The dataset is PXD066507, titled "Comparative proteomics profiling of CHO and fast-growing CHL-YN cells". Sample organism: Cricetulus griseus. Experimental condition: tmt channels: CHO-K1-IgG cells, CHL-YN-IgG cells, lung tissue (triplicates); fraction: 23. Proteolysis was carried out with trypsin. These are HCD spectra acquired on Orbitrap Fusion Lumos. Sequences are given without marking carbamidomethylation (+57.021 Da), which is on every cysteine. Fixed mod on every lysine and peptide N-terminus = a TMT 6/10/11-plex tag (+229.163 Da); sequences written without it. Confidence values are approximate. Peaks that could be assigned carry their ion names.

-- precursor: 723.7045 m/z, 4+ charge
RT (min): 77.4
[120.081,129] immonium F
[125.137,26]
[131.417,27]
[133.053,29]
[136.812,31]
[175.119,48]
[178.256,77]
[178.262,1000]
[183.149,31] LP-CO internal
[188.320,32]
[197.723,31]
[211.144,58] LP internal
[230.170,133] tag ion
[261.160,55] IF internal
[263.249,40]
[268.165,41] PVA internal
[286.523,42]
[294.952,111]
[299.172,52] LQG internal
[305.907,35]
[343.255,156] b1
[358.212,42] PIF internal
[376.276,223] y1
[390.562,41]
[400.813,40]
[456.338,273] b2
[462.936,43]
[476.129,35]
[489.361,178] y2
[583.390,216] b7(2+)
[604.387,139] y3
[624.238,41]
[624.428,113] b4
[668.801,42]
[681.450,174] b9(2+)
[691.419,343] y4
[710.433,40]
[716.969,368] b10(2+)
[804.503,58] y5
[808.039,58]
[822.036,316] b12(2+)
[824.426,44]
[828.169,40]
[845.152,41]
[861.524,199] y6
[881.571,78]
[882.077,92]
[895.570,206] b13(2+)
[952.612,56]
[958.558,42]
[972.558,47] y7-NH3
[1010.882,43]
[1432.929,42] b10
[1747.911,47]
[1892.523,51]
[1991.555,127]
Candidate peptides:
1. LLPAPSKPVAPIFLQGLSDLK [very strong, 99%]
Molecular formula: C129[13C]12H234N27[15N]3O33
Calculated mass: 2890.7868 Da
Precursor error: +0.7 ppm
Matched intensity: 59%
Bonds covered: 14 of 20
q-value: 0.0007
Precursor neutral mass: 2890.789 Da
Order not shown by the fragments: P3-A4, P5-K7, P8-V9, P11-I12, L14-Q15